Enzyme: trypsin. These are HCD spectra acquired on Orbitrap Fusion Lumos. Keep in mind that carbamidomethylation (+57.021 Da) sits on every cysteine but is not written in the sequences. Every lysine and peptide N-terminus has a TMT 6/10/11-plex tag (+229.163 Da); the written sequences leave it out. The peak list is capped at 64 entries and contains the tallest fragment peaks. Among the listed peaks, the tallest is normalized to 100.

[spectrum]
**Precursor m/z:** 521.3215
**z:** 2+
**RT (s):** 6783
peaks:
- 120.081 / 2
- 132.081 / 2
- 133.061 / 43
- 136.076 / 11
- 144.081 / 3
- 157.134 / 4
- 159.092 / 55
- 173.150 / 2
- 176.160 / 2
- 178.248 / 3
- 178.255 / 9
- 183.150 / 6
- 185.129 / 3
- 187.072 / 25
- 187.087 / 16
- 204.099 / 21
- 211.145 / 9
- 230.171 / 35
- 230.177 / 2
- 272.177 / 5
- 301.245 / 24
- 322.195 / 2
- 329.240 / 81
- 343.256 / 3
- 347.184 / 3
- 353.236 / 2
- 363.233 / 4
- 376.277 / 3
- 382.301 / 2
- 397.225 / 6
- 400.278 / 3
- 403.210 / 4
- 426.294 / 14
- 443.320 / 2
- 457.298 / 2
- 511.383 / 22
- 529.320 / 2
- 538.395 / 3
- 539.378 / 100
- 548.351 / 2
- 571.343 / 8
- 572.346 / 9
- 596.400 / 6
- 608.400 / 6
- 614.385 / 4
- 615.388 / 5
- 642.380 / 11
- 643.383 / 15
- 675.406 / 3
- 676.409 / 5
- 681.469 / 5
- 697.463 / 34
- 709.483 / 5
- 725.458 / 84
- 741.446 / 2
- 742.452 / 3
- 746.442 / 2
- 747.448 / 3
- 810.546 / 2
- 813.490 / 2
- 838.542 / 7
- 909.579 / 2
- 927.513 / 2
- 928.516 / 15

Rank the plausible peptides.
VPIWIAN
Probability correct: 95%

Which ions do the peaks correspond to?
133.06	y1
157.13	internal IA-CO
159.09	imm. W
183.15	internal PI-CO
185.13	internal IA
187.07	y2-NH3
204.10	y2
211.15	internal PI
230.17	tag ion
301.25	a1
329.24	b1
397.23	internal PIW
426.29	b2
511.38	a3
539.38	b3
697.46	a4
725.46	b4
810.55	a5
838.54	b5
909.58	b6

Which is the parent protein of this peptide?
Leucine--tRNA ligase (leuS, B8FUR3), residues 321 to 327.